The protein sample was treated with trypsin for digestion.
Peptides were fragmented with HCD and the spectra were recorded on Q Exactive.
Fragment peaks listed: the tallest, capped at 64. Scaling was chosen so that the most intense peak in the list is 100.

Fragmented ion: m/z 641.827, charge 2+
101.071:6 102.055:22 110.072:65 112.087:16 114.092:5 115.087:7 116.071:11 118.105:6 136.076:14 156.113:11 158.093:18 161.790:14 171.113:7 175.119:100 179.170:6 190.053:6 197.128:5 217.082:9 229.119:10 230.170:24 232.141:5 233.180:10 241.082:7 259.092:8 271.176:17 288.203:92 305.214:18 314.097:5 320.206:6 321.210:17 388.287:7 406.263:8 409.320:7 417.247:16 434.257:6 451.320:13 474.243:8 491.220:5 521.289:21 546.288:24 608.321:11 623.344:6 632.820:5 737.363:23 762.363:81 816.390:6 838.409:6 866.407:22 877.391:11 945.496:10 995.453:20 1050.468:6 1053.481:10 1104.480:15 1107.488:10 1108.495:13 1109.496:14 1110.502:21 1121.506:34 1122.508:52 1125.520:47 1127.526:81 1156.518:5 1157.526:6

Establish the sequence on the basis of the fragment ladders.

For precursor m/z 641.827 and charge 2+: neutral mass 1281.639 Da.

Here is the y series, read from the C-terminus and starting from water plus a proton (19.018):
y1 175.119: +156.101 = R
y2 288.203: +113.084 = L/I
y3 417.247: +129.044 = E
y4 546.288: +129.041 = E
y6 762.363: +216.075 = possibly D + T, or E + S
y7 877.391: +115.028 = D
From the final y ion to the whole peptide (MH+): 405.26 = T with the terminal +304.21

Series: b; read from: N-terminus; start: a proton (1.007):
b1 406.263: +405.256 = T with the terminal +304.21
b2 521.289: +115.026 = D
b3 608.321: +87.032 = S
b4 737.363: +129.042 = E
b5 866.407: +129.044 = E
b6 995.453: +129.046 = E
Delta mass, final b ion to full peptide (MH+ minus water): 269.18 = possibly L/I + R

Peptide match (+304.21)-TDSEEEIR; calc. mass 1281.637 Da. The mass differences alone cannot distinguish L from I.

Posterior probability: 99%
Ions assigned:
102.055,immonium E
112.087,immonium R-NH3
158.093,y1-NH3
175.119,y1
271.176,y2-NH3
288.203,y2
305.214,cleaved tag
406.263,b1
417.247,y3
521.289,b2
546.288,y4
608.321,b3
632.820,prec-H2O 2+
737.363,b4
762.363,y6
838.409,a5
866.407,b5
877.391,y7
995.453,b6